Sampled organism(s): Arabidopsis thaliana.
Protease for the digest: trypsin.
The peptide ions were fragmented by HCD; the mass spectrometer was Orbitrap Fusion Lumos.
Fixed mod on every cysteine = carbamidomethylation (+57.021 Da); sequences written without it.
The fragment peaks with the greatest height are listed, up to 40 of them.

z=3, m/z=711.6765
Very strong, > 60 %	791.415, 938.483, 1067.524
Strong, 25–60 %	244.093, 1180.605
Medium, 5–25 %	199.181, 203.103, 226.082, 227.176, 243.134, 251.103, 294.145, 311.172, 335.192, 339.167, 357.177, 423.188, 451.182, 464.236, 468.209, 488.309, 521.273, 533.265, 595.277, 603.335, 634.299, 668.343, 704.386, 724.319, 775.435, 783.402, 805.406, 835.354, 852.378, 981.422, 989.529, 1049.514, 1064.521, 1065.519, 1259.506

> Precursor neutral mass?
2132.008 Da, from (m/z − 1.00728) × 3.

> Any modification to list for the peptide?
No.

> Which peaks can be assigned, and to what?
{"y3": 335.192, "y4": 464.236, "y5": 595.277, "y6": 724.319, "b7": 775.435, "y7-NH3": 835.354, "y7": 852.378, "y8": 981.422, "b9": 989.529, "y10": 1259.506}

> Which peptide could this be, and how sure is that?
  EKLSFVAVDYEQEMETSK 99%
Another precursor seems to contribute: ENLEFSTDELVK/2 at m/z 712.35, with b2 244.093, b3 357.177, y4 488.309, y5 603.335, y6 704.386, y7 791.415, y8 938.483, y9 1067.524, y10 1180.605